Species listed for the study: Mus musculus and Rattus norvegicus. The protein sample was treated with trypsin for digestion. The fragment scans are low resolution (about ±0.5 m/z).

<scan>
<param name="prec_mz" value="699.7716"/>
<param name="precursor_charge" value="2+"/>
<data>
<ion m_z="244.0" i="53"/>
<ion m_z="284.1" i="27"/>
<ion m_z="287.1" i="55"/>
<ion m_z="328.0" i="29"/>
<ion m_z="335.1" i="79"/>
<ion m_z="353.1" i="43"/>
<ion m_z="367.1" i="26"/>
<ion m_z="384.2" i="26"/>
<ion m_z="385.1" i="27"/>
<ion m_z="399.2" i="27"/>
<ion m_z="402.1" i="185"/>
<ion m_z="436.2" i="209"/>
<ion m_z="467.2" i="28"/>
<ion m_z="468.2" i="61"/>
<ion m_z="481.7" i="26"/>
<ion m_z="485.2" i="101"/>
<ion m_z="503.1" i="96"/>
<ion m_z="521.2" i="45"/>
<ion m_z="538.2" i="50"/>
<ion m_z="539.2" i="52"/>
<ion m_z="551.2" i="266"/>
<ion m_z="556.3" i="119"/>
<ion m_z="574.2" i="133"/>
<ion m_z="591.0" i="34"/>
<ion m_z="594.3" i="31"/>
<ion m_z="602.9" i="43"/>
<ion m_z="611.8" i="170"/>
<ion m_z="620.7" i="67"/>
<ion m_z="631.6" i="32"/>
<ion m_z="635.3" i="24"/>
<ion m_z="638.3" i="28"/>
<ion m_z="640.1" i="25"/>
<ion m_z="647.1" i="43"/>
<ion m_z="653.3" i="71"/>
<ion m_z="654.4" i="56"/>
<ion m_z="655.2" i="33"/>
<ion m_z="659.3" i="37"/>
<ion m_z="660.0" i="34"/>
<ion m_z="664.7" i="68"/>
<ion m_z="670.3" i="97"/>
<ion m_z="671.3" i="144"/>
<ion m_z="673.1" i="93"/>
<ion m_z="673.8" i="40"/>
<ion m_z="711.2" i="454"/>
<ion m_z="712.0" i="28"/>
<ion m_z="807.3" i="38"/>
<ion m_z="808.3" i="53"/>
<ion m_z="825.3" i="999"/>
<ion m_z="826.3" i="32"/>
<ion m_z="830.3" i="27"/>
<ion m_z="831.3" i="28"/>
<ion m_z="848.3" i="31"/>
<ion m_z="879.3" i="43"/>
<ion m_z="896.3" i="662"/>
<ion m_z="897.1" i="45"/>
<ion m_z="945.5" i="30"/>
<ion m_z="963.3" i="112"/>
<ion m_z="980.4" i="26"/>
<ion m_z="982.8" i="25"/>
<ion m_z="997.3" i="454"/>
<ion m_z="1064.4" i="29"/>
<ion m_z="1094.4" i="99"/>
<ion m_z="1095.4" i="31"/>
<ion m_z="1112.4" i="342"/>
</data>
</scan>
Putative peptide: TGQDTANC[Carbamidomethyl]DTC[Carbamidomethyl]R
Reliability: almost certain
Could also be: -
Monoisotopic mass: 1397.5300 Da
Precursor error: -1.0 ppm
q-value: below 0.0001
Neutral mass: 1397.529 Da
Residues the ladder does not order: T1-G2, C11-R12
Fragment assignments:
y6: 825.3
y7: 896.3
y5: 711.2
y8: 997.3
y9: 1112.4
y4: 551.2
y3: 436.2
b4: 402.1
y10-H2O(2+): 611.8
b7-NH3: 671.3
b6: 574.2
b6-H2O: 556.3
b9: 963.3
b5-H2O: 485.2
y9-H2O: 1094.4
b7-H2O: 670.3
b5: 503.1
y2: 335.1
y10(2+): 620.7
b3: 287.1
y6-NH3: 808.3
y7+i: 897.1
y7-NH3: 879.3
y6-H2O: 807.3
y6+i: 826.3
b8: 848.3
b10: 1064.4
y5+i: 712.0
b8-NH3: 831.3
b8-H2O: 830.3
b4-NH3: 385.1
b4-H2O: 384.2
y8-NH3: 980.4